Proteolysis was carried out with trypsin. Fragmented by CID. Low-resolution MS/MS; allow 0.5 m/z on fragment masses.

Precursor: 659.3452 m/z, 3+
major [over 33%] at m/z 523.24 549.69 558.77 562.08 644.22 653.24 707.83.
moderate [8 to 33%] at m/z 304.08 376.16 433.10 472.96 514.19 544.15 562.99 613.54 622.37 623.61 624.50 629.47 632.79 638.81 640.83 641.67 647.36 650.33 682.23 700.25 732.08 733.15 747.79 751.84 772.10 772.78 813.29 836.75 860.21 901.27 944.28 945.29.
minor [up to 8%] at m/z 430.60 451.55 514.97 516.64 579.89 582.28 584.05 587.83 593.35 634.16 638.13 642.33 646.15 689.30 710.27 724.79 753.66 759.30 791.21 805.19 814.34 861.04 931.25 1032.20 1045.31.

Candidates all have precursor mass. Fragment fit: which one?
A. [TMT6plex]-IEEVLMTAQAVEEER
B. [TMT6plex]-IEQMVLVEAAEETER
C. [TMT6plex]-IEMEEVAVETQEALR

Best fit: A

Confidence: 99%
Fragment assignments:
ion	m/z
y(2)	304.08
y(7)²⁺	430.60
y(3)	433.10
b(7)-H2O²⁺	514.19
y(9)²⁺	516.64
b(7)²⁺	523.24
y(4)-H2O	544.15
b(8)-H2O²⁺	549.69
b(8)²⁺	558.77
y(4)	562.08
y(4) 13C	562.99
y(10)²⁺	582.28
y(11)²⁺	638.81
prec-H2O³⁺	653.24
b(4)-H2O	682.23
b(4)	700.25
b(11)²⁺	707.83
y(6)	732.08
b(12)²⁺	772.10
b(5)	813.29
b(5) 13C	814.34
b(13)²⁺	836.75
y(7)	860.21
y(7) 13C	861.04
b(14)²⁺	901.27
y(8)	931.25
b(6)	944.28
b(6) 13C	945.29
y(9)	1032.20
b(7)	1045.31